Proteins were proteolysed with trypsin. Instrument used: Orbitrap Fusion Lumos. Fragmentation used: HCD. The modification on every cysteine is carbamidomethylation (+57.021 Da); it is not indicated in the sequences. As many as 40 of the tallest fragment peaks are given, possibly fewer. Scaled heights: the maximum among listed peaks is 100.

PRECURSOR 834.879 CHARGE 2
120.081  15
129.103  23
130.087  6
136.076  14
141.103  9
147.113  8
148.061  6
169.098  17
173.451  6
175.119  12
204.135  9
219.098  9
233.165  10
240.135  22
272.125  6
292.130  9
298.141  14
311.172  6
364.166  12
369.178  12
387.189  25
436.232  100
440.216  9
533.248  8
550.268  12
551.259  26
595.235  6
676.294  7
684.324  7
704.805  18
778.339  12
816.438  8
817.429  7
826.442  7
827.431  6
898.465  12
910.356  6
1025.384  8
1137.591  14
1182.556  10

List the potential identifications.
#1 IFGPTKDWECACGK, almost certain

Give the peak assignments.
120.081: immonium F; 129.103: y(1)-H2O; 130.087: y(1)-NH3; 147.113: y(1); 204.135: y(2); 233.165: a(2); 364.166: y(3); 595.235: y(5); 676.294: y(11)²⁺; 704.805: y(12)²⁺; 778.339: y(13)²⁺; 910.356: y(7); 1025.384: y(8)

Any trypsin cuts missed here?
Yes; the enzyme missed 1, after K6.

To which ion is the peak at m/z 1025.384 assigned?
The m/z 1025.384 peak is y(8), meaning the last 8 residues (DWECACGK), charge 1+.

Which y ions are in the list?
y1, y2, y3, y5, y7, y8, y11, y12 and y13.